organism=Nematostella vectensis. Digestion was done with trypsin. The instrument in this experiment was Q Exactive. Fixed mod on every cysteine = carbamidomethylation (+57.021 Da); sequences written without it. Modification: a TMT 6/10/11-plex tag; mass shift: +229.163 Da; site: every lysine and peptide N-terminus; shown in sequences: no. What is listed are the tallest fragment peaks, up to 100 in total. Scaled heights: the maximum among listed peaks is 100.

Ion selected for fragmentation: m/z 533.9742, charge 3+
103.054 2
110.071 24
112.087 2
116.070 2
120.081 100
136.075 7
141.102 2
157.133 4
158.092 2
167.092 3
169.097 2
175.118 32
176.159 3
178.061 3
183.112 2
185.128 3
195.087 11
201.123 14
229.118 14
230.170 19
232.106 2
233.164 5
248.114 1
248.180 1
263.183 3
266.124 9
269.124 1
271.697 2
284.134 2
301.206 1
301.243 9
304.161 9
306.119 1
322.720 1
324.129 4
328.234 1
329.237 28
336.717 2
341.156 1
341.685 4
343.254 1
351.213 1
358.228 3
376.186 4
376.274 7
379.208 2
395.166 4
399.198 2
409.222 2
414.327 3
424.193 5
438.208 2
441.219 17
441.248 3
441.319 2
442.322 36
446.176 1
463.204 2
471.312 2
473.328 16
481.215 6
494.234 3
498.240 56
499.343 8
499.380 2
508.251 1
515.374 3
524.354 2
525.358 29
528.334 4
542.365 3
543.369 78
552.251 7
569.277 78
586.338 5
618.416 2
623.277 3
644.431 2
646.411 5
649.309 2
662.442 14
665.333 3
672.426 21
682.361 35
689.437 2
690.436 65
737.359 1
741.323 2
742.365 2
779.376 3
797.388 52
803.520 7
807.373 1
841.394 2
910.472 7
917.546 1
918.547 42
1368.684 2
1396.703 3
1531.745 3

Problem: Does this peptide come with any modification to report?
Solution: Modifications to report: none.

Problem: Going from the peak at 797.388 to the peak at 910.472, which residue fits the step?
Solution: With a residue mass of 113.084, leucine or isoleucine (L/I) matches the gap of 113.084.

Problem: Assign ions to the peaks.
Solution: 175.118: y(1) +R; 304.161: y(2) +E; 441.219: y(3) +H; 498.240: y(4) +G; 569.277: y(5) +A; 682.361: y(6) +L; 341.685: y(6)^2+; 797.388: y(7) +D; 399.198: y(7)^2+; 910.472: y(8) +I; 329.237: b(1) +V; 442.322: b(2) +I; 543.369: b(3) +T; 690.436: b(4) +F; 803.520: b(5) +I; 918.547: b(6) +D; 158.092: y(1)-NH3; 424.193: y(3)-NH3; 481.215: y(4)-NH3; 552.251: y(5)-NH3; 665.333: y(6)-NH3; 779.376: y(7)-H2O; 525.358: b(3)-H2O; 672.426: b(4)-H2O; 301.243: a(1); 414.327: a(2); 515.374: a(3); 662.442: a(4); 157.133: internal LA-CO; 167.092: internal GH-CO; 185.128: internal LA; 195.087: internal GH; 201.123: internal ID-CO; 229.118: internal ID; 266.124: internal AGH; 306.119: internal GHE-H2O; 324.129: internal GHE; 376.186: internal FID; 379.208: internal LAGH; 395.166: internal AGHE; 110.071: immonium H; 112.087: immonium R-NH3; 120.081: immonium F; 230.170: tag ion

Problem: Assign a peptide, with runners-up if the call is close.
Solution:
- VITFIDLAGHER - 99%